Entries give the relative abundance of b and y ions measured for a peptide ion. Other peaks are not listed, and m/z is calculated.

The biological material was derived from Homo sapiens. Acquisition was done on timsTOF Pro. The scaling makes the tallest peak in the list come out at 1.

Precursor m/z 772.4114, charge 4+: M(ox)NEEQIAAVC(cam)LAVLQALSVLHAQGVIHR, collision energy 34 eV
391.128/0.48 b3+
515.799/0.54 y9++
520.171/0.38 b4+
565.333/0.80 y10++
581.352/0.56 y5+
608.849/0.45 y11++
648.229/0.60 b5+
665.391/0.35 y12++
700.910/0.29 y13++
709.410/0.24 y6+
761.313/0.55 b6+
764.939/1.00 y14++
780.448/0.57 y7+
821.481/0.61 y15++
832.351/0.61 b7+
871.015/0.76 y16++
903.388/0.24 b8+
906.534/0.41 y17++
917.506/0.17 y8+
1002.456/0.33 b9+
1043.091/0.24 y19++
1162.487/0.29 b10+

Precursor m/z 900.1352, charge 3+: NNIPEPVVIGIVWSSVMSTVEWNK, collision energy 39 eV
229.093/0.38 b2+
342.177/0.62 b3+
447.235/1.00 y3+
568.273/0.90 b5+
576.278/0.63 y4+
675.346/0.40 y5+
764.394/0.37 b7+
776.394/0.50 y6+
863.426/0.15 y7+
863.462/0.34 b8+
976.546/0.62 b9+
994.466/0.21 y8+
1033.568/0.15 b10+
1093.535/0.52 y9+
1179.114/0.45 y21++
1180.567/0.07 y10+
1267.599/0.31 y11+
1552.746/0.19 y13+

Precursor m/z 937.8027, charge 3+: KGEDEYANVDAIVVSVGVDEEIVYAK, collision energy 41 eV
381.213/0.31 y3+
480.282/0.48 y4+
503.727/0.21 b9++
561.241/0.29 b10++
596.759/0.12 b11++
611.322/0.26 y11++
653.302/0.77 b12++
702.836/1.00 b13++
704.372/0.47 y13++
752.370/0.29 b14++
851.451/0.34 y7+
907.379/0.27 b8+
966.478/0.29 y8+
1006.448/0.20 b9+
1065.546/0.20 y9+
1122.568/0.45 y10+
1192.512/0.16 b11+
1221.636/0.14 y11+
1305.596/0.22 b12+
1308.668/0.09 y12+

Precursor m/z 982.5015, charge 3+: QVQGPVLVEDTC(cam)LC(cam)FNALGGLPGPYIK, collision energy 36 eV
260.197/0.38 y2+
356.193/0.32 b3+
423.260/0.41 y3+
507.803/0.51 y10++
520.313/0.42 y4+
577.334/0.27 y5+
600.343/0.05 y12++
609.336/0.44 b6+
674.387/1.00 y6+
722.420/0.21 b7+
787.471/0.28 y7+
810.434/0.04 y15++
821.488/0.40 b8+
844.493/0.25 y8+
890.450/0.42 y16++
901.514/0.86 y9+
950.531/0.35 b9+
998.487/0.31 y18++
1014.598/0.12 y10+
1063.008/0.36 y19++
1065.557/0.09 b10+
1085.635/0.41 y11+
1166.605/0.06 b11+
1199.678/0.30 y12+
1346.747/0.19 y13+

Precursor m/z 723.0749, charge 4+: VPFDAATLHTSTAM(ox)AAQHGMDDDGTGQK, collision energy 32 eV
344.197/0.87 b3+
459.224/0.57 b4+
476.748/0.66 b9++
490.262/0.48 y5+
527.272/0.94 b10++
530.261/0.33 b5+
570.788/0.79 b11++
580.735/1.00 y11++
605.289/0.60 y6+
656.830/0.44 b13++
702.346/0.26 b7+
715.802/0.72 y14++
720.316/0.23 y7+
730.348/0.47 b14++
789.320/0.90 y15++
801.385/0.57 b16++
815.430/0.41 b8+
835.343/0.53 y8+
875.362/0.45 y17++
918.878/0.38 y18++
966.383/0.37 y9+
969.402/0.21 y19++
1023.405/0.52 y10+
1273.548/0.35 y25++

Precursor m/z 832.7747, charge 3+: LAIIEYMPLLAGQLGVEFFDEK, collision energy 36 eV
411.297/0.75 b4+
538.251/0.95 y4+
540.339/0.63 b5+
606.301/0.60 y10++
634.812/0.69 y11++
685.319/0.95 y5+
703.403/0.46 b6+
783.414/0.71 y14++
814.362/0.48 y6+
834.443/0.84 b7+
913.430/0.56 y7+
931.496/0.63 b8+
970.452/0.62 y8+
1044.580/0.51 b9+
1083.536/1.00 y9+
1157.664/0.08 b10+
1268.616/0.83 y11+

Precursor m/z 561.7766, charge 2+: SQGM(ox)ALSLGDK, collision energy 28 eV
319.161/0.31 y3+
432.245/1.00 y4+
519.277/0.31 y5+
632.361/0.54 y6+
691.308/0.30 b7+
703.398/0.27 y7+
850.434/0.29 y8+
861.413/0.30 b9+
907.455/0.70 y9+
976.440/0.17 b10+